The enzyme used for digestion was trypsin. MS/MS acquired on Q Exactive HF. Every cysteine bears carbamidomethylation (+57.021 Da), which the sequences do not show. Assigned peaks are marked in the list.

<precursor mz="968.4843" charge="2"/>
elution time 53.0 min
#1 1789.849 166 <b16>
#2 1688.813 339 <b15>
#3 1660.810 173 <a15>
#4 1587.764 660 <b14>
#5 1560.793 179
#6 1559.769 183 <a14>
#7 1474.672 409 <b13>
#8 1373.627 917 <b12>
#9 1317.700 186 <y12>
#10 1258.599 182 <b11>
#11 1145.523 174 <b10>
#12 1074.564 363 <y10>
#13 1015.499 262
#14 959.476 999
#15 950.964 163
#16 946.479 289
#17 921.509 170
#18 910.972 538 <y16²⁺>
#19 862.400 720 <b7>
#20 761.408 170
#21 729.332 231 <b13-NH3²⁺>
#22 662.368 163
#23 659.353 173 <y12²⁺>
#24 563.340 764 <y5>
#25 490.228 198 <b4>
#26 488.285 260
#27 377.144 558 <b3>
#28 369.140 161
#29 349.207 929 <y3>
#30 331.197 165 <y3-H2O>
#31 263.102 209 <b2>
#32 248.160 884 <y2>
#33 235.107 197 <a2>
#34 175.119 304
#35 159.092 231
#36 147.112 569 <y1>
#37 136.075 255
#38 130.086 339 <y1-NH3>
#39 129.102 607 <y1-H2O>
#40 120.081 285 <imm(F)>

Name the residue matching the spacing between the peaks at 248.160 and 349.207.
The distance between the peaks is 101.047, which fits the residue mass of threonine (T), 101.048.

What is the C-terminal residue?
The residue is lysine (K).

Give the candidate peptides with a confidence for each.
DFNIESRPGELDTLTTK
Conf.: 0.99
Alternative assignments: n/a